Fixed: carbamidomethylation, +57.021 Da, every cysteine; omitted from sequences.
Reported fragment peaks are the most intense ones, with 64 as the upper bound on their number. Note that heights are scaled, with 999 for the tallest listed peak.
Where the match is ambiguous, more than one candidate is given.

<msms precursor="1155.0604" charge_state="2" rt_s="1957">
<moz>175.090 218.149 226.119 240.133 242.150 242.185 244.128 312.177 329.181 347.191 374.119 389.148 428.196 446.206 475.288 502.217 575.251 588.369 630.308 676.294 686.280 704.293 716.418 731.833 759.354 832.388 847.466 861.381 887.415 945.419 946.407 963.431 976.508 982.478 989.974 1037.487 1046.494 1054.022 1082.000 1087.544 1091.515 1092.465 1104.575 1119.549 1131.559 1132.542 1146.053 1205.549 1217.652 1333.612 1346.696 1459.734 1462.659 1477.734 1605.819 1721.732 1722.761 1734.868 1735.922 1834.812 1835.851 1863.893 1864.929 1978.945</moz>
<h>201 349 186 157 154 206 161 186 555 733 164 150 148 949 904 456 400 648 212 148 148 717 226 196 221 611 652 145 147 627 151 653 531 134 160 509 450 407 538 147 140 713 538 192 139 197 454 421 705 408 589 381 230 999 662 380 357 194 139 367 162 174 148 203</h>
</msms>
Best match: AMKDEEKMEIQEMQLKEAK
Confidence: 0.50
Competing matches: AMKDEEKMELQEMQLKEAK, 0.50
I/L variants: identical fragment masses.
Observed mass: 2308.106 Da
Explained peaks (first sequence): y12 = 1477.734 | b4 = 446.206 | y4 = 475.288 | y3 = 347.191 | b6 = 704.293 | b9 = 1092.465 | y10 = 1217.652 | y13 = 1605.819 | b8 = 963.431 | y7 = 847.466 | y5 = 588.369 | b8-H2O = 945.419 | b7 = 832.388 | y11 = 1346.696 | y3-H2O = 329.181 | b18++ = 1082.000 | y9 = 1104.575 | y8 = 976.508 | b17-H2O++ = 1037.487 | p-H2O++ = 1146.053 | b17++ = 1046.494 | b10 = 1205.549 | b11 = 1333.612 | y17++ = 1054.022 | b5 = 575.251 | y12-H2O = 1459.734 | b14 = 1721.732 | b15 = 1834.812 | y2 = 218.149 | b12 = 1462.659 | y6 = 716.418 | int LK = 242.185 | y16 = 1978.945 | a2 = 175.090 | b12++ = 731.833 | y14 = 1734.868 | y18++ = 1119.549 | y15 = 1863.893 | int DEE = 374.119 | int KD = 244.128 | y16++ = 989.974 | int IQ = 242.150 | b8-NH3 = 946.407 | int QEM = 389.148 | a6 = 676.294 | b6-H2O = 686.280 | b4-H2O = 428.196 | y9-NH3 = 1087.544 | b14++ = 861.381

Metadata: The specimen is from Homo sapiens. Experimental condition: clinical group: rheumatoid arthritis; material: CD14+ monocytes; method: LC-MS/MS Q Exactive. Enzyme used for proteolysis: trypsin. Peptides were fragmented with HCD.